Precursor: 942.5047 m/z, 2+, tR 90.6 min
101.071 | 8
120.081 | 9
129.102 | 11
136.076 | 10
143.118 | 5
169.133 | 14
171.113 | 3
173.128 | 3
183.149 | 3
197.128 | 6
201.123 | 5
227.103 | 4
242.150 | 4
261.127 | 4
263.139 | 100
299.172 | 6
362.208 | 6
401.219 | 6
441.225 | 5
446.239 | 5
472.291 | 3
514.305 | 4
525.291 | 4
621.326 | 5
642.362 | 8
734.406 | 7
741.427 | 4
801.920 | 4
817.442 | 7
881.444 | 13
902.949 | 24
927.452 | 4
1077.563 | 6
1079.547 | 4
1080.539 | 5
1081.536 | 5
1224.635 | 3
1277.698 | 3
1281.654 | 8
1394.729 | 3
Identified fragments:
* 101.071 = immonium Q
* 120.081 = immonium F
* 136.076 = immonium Y
* 143.118 = GI-CO internal
* 169.133 = PV-CO internal
* 171.113 = GI internal
* 173.128 = TV-CO internal
* 197.128 = PV internal
* 201.123 = TV internal
* 242.150 = IQ internal
* 261.127 = IM[Oxidation] internal
* 263.139 = y(2)
* 299.172 = GIQ internal
* 362.208 = y(3)
* 401.219 = PVFG internal
* 446.239 = FGIQ internal
* 514.305 = PVFGI internal
* 621.326 = b(5)
* 642.362 = PVFGIQ internal
* 734.406 = b(6)
* 817.442 = b(7)-CH4SO
* 881.444 = b(7)
* 1077.563 = b(9)
* 1224.635 = b(10)
* 1281.654 = b(11)
* 1394.729 = b(12)
Best candidate: KYETVIM[Oxidation]PVFGIQVPF (0.99)
Mods: oxidation on M7; Calculated monoisotopic mass: 1882.9903 Da; Matched intensity: 76%; Bonds covered: 9 of 15; Species: Drosophila melanogaster; Peptide ends: one end was not made by the enzyme

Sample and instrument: Taxonomy: Drosophila melanogaster. Proteins were cut into peptides with trypsin. Which instrument and fragmentation? Q Exactive and HCD.